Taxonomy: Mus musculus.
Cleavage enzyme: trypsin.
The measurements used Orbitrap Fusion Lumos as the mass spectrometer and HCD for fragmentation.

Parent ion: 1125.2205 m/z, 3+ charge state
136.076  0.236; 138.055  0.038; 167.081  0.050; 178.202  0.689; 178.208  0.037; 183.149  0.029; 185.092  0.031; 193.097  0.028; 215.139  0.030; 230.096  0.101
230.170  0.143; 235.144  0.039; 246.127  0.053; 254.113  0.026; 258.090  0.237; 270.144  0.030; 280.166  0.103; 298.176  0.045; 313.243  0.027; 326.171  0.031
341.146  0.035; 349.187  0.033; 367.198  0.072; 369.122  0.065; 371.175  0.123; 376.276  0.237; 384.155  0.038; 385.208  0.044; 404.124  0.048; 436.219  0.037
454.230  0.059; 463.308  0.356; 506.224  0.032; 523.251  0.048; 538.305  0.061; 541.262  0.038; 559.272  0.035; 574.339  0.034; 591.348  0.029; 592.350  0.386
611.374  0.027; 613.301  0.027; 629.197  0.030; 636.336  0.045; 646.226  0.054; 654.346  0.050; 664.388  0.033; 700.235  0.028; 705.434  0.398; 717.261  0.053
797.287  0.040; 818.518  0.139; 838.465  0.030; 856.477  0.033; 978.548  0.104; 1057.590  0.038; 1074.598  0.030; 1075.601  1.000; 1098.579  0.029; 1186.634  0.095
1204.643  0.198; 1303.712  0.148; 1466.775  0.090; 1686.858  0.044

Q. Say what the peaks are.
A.
376.276: y1 +K(+229.16)
463.308: y2 +S
592.350: y3 +E
705.434: y4 +I
818.518: y5 +I
978.548: y6 +C(+57.02)
1075.601: y7 +P
538.305: y7^2+
1204.643: y8 +E
1303.712: y9 +V
1466.775: y10 +Y
1686.858: y12 +GY
559.272: b6
856.477: b9 +ILA
1098.579: b12 +GGQ
574.339: y3-18
1057.590: y7-18
1186.634: y8-18
254.113: b3-18
341.146: b4-18
454.230: b5-18
541.262: b6-18
654.346: b7-18
838.465: b9-18
167.081: int SP-18
185.092: int SP
230.096: int PC(+57.02)-28
258.090: int PC(+57.02)
280.166: int PSL-18
298.176: int PSL
326.171: int VEP
371.175: int PC(+57.02)I
384.155: int GYY
385.208: int SPSL
404.124: int C(+57.02)NE
611.374: int PSLSIL
613.301: int PC(+57.02)IIE
136.076: immonium Y
230.170: cleaved tag

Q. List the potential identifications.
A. SSPSLSILAGGQC(+57.02)NESVGYYVEPC(+57.02)IIESK(+229.16)
Conf.: very strong

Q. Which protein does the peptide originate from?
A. Delta-1-pyrroline-5-carboxylate dehydrogenase, mitochondrial (Aldh4a1, Q8CHT0), residues 408 to 436.

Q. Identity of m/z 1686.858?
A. Ion: y12. m/z: 1686.858. Corresponds to the last 12 residues (GYYVEPCIIESK), charge 1+.

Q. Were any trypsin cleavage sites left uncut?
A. No missed sites.

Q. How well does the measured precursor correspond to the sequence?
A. The m/z should be 1125.2213 in theory, so the error is -0.7 ppm.